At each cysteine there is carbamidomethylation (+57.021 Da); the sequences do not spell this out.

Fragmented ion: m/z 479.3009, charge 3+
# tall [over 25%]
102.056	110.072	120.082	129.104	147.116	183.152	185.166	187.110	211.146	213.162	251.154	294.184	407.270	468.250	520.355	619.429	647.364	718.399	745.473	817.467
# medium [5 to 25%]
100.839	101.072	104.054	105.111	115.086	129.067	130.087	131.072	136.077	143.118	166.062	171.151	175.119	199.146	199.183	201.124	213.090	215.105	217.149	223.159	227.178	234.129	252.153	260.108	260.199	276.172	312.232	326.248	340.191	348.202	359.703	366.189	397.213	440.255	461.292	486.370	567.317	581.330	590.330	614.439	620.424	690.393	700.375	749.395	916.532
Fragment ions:
y1 147.116
y2 294.184
y3 407.270
y4 520.355
y5 619.429
b2 251.154
b3 348.202
b4 461.292
b5 590.330
b6 647.364
b7 718.399
b7^2 359.703
b8 817.467
b9 916.532
y1-18 129.104
y1-17 130.087
y2-18 276.172
b7-18 700.375
a2 223.159
int. GA-28 101.072
int. GA 129.067
int. VV-28 171.151
int. PL-28 183.152
int. VI-28 185.166
int. VV 199.146
int. II-28 199.183
int. PL 211.146
int. VI 213.162
int. II 227.178
int. VVI 312.232
int. VII 326.248
int. PLE 340.191
int. PLEG 397.213
int. PLEGA 468.250
int. PLEGAV 567.317
immonium E 102.056
immonium H 110.072
immonium F 120.082
Putative IDs:
#1 LHPLEGAVVIIFK [99%]
Molecular formula: C70H114N16O16
Calculated mass: 1434.8599 Da
Error: +14.6 ppm
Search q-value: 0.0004
From protein: CD166 antigen (ALCAM, Q13740)
Taxon: Homo sapiens
Peptide ends: one end was not made by the enzyme

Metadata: Material from Homo sapiens was analysed. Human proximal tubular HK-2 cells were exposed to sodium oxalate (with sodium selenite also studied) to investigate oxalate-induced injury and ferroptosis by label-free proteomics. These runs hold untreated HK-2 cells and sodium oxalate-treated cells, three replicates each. Sample conditions: strain: HK-2; material: cells. Digest: trypsin. MS/MS on Q Exactive, fragmentation by HCD.